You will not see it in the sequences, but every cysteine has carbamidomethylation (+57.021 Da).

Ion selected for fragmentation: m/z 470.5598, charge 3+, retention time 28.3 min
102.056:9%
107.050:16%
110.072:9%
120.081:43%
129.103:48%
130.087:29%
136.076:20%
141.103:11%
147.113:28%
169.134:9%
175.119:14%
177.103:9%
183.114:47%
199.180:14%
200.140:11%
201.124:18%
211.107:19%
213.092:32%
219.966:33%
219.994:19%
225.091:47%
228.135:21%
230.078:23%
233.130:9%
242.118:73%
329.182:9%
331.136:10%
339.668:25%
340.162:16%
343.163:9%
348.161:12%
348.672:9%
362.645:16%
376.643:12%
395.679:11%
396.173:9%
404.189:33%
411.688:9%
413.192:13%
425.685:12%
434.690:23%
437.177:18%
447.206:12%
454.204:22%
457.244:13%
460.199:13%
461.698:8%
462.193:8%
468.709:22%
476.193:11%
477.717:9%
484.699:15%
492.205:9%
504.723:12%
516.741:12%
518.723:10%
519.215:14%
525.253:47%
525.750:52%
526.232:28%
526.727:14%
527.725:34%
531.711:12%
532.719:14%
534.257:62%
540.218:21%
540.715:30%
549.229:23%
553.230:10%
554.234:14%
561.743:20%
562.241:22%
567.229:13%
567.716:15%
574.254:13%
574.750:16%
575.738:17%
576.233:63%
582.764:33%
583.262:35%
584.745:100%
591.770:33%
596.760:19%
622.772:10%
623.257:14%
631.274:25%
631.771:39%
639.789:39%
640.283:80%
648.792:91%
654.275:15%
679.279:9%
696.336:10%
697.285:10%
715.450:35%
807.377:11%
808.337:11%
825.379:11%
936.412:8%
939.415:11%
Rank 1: not identified
Measured neutral mass: 1408.658 Da

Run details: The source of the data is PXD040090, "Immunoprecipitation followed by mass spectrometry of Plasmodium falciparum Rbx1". Origin (species): Plasmodium falciparum 3D7. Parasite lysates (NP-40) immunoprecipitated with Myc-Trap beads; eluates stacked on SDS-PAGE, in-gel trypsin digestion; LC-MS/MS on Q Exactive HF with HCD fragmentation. Cleavage enzyme: trypsin. The peptide ions were fragmented by HCD; the mass spectrometer was Q Exactive HF.